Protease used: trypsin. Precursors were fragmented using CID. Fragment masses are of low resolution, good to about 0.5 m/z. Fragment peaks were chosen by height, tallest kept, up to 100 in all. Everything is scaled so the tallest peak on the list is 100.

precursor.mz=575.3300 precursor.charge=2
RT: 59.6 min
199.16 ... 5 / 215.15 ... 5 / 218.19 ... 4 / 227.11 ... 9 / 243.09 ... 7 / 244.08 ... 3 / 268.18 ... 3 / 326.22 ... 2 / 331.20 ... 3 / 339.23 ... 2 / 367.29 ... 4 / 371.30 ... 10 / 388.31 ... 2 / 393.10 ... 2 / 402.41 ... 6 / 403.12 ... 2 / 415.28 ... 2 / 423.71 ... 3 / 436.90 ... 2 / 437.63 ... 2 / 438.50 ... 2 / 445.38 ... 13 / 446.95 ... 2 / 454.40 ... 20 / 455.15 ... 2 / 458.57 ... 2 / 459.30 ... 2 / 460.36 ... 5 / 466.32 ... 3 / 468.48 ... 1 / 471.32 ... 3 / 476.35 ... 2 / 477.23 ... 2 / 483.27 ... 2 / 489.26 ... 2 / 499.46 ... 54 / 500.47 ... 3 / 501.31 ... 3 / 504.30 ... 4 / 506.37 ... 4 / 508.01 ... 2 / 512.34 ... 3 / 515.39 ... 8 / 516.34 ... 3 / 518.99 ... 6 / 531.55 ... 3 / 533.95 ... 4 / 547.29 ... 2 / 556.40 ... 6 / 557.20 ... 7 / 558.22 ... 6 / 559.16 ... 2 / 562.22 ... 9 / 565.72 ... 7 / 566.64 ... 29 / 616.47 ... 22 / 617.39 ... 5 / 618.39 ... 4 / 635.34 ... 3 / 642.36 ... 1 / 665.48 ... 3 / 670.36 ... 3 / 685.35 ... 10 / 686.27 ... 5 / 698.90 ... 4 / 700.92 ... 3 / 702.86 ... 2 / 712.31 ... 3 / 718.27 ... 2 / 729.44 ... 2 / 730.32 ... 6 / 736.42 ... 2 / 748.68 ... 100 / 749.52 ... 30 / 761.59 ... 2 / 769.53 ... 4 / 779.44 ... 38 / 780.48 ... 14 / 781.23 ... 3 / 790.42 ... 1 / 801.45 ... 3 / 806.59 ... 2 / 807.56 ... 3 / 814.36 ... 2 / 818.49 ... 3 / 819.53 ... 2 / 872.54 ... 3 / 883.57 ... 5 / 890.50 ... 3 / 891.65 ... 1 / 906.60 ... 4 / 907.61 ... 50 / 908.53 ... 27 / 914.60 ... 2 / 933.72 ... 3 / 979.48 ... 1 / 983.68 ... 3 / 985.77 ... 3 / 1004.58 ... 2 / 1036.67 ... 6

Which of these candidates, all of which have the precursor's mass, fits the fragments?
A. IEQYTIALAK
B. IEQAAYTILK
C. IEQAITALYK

The answer is IEQYTIALAK, option A.

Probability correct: 0.99
Matched peaks: y2+ at 218.19, y4+ at 402.41, y5+ at 515.39, y6+ at 616.47, y7+ at 779.44, y8+ at 907.61, y8++ at 454.40, y9+ at 1036.67, b3+ at 371.30, b5+ at 635.34, b7+ at 819.53, y7-H2O+ at 761.59, y8-H2O++ at 445.38, b7-H2O+ at 801.45, a2+ at 215.15, a4+ at 506.37, precursor-H2O++ at 566.64, y7+ M+1 at 780.48, y8+ M+1 at 908.53